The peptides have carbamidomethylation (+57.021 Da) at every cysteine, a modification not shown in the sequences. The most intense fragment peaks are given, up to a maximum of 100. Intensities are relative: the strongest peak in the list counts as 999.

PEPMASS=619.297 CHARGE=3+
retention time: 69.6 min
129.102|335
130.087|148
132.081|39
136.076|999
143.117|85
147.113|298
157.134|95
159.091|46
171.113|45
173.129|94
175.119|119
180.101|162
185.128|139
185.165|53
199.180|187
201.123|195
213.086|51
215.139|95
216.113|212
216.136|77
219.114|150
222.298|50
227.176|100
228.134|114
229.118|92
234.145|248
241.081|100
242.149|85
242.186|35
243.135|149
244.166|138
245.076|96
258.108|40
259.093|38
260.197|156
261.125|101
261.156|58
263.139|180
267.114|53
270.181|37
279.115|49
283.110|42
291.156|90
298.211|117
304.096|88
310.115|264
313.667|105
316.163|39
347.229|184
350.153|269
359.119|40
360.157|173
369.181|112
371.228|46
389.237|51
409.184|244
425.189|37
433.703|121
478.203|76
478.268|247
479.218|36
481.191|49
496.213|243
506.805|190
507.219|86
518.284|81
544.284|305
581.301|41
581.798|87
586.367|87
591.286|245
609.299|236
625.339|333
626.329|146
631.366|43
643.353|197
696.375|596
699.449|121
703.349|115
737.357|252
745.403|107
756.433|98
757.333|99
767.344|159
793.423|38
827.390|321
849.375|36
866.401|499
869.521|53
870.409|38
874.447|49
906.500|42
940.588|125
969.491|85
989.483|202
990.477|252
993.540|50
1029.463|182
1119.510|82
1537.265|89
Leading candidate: DGHVSLQEYMAFMISK 0.99
Mods: none
Chemical formula: C82H126N20O25S2
Explained intensity: 52%
Source protein: Spectrin alpha chain (PSYICH_LOCUS6512, A0A9P0G8J2)
Residues: 2325-2340
Organism: Psylliodes chrysocephalus
Precursor neutral mass: 1854.869 Da
Residues whose order the peaks leave open: D1-H3
Assignments: y1-H2O = 129.102; y1-NH3 = 130.087; imm. Y = 136.076; y1 = 147.113; internal-SL-CO = 173.129; internal-SL = 201.123; y2-H2O = 216.136; internal-AF = 219.114; y2 = 234.145; internal-LQ = 242.149; internal-QE = 258.108; internal-FM = 279.115; b3 = 310.115; y3 = 347.229; internal-MAF = 350.153; b7^2 = 369.181; b4 = 409.184; b8-NH3^2 = 425.189; b8^2 = 433.703; b5-H2O = 478.203; y4 = 478.268; internal-MAFM = 481.191; b5 = 496.213; a6 = 581.301; b6-H2O = 591.286; b6 = 609.299; y5 = 625.339; y6 = 696.375; b7 = 737.357; b8-NH3 = 849.375; b8 = 866.401; y8 = 990.477; b9 = 1029.463; y9 = 1119.510
Likely co-fragmented peptide: IAILQIVNVVR/2 at m/z 619.40, with y1 = 175.119; b2 = 185.128; b3 = 298.211; y5 = 586.367; y6 = 699.449; y8 = 940.588

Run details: Sample: Psylliodes chrysocephalus. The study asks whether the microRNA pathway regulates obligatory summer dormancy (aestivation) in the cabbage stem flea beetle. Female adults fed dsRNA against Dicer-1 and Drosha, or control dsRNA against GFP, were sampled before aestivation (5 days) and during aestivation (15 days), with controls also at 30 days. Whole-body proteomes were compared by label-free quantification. Sample details: material: whole body, adult females (pool of 4). Digest: trypsin. The instrument was Q Exactive, and the fragmentation method was HCD.